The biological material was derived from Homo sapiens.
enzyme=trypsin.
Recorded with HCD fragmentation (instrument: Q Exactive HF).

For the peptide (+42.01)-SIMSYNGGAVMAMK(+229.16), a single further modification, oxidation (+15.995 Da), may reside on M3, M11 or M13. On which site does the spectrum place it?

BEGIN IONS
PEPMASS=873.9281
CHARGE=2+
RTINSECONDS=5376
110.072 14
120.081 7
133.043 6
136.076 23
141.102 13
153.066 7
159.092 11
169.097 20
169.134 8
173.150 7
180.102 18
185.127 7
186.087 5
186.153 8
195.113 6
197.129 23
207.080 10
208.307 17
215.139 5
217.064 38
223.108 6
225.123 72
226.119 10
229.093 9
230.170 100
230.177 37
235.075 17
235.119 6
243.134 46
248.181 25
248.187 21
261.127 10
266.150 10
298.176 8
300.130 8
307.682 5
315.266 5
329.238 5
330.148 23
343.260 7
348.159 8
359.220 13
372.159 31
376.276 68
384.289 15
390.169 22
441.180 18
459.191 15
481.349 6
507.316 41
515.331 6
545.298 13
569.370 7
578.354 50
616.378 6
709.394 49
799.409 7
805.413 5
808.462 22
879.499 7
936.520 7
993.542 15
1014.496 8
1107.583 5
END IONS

(+42.01)-SIM(+15.99)SYNGGAVMAMK(+229.16), with M3 as the site. Modification at M3 explains b3+ at 390.169, y4+ at 709.394 and y5+ at 808.462; modification at M11 does not. When tested against y2+ at 507.316, y3+ at 578.354 and y4+ at 709.394, the placement at M3 holds and the placement at M13 does not.

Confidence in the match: 99%
Fragment matches:
230.17	whole tag
225.12	b2-H2O+
376.28	y1+
578.35	y3+
709.39	y4+
243.13	b2+
507.32	y2+
217.06	internal M(+15.99)S-H2O
372.16	b3-H2O+
136.08	immonium Y
330.15	internal IM(+15.99)S-H2O
808.46	y5+
390.17	b3+
235.08	internal M(+15.99)S
459.19	b4-H2O+
993.54	y8+
207.08	internal M(+15.99)S-CO
261.13	internal IM(+15.99)
229.09	internal NGG
300.13	internal NGGA
348.16	internal IM(+15.99)S
879.50	y6+
936.52	y7+
186.09	internal GGA
1107.58	y9+
215.14	a2+